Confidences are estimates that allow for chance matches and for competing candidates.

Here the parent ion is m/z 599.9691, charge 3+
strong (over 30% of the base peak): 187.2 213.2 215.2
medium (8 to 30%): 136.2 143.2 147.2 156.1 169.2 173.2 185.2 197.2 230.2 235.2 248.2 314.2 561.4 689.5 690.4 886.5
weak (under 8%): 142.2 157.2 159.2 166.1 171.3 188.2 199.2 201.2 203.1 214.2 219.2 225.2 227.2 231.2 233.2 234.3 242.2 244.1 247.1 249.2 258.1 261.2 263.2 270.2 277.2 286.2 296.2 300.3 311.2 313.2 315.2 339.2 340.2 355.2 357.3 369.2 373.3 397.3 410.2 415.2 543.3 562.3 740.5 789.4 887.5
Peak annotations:
- 147.2: y1 +K
- 248.2: y2 +T
- 561.4: y5 +PTD
- 689.5: y6 +K
- 215.2: b2 +TI
- 314.2: b3 +V
- 230.2: y2-H2O
- 543.3: y5-H2O
- 197.2: b2-H2O
- 296.2: b3-H2O
- 187.2: a2
- 136.2: imm Y
- 562.3: y5 iso1
Proposed peptide: TIVYM(+15.99)EDQLKPTDTK, 90%
Precursor mass error: -0.6 ppm
Share of listed intensity explained: 43%
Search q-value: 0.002
Protein's organism: Apis mellifera
Order not fixed by the main ion series: T1-I2, Y4-L9, P11-D13

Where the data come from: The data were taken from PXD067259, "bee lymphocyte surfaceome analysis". Organism of origin: Apis mellifera. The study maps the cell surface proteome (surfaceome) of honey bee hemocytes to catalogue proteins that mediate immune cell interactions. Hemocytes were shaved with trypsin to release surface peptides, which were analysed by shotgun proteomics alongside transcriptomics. Recorded for this sample: material: hemocytes; extract: cell-surface tryptic shaving peptides. Digestion protease: trypsin. Instrument: Orbitrap Exploris 240; fragmentation: HCD. The fragment scans are low resolution (about ±0.5 m/z).